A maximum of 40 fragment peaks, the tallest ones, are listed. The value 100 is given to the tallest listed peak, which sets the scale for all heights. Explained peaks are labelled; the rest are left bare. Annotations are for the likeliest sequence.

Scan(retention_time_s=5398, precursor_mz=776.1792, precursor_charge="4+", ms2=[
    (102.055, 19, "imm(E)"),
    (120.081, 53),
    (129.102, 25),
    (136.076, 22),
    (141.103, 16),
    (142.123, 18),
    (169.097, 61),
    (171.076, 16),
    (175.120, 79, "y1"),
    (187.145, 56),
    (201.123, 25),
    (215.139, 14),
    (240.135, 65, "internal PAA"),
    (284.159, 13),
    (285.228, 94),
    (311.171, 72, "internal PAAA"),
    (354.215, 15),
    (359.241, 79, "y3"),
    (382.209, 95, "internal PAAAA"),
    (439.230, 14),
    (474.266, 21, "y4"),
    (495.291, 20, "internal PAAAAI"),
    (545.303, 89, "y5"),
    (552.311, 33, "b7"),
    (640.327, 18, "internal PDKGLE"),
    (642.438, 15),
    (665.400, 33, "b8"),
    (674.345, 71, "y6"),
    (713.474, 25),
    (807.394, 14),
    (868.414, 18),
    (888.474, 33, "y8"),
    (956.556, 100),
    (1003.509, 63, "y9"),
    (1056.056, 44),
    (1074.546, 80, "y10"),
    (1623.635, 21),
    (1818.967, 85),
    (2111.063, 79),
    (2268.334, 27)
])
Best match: GIPAAAAIGIIGGNPDKGLEVLADITEADIAR 0.90
Elemental formula: C136H229N37O45
Precursor error: +3.5 ppm
Bonds covered: 10 of 31
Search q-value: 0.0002
Protein match: UPF0597 protein HMPREF9195_02031 (HMPREF9195_02031, A0AA87TFR5)
Location: 74-105
Observed mass: 3100.688 Da
Order not fixed by the main ion series: G1-A7, G9-L22, I25-T26, I30-A31

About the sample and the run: The sample was digested using trypsin. The data come from Q Exactive.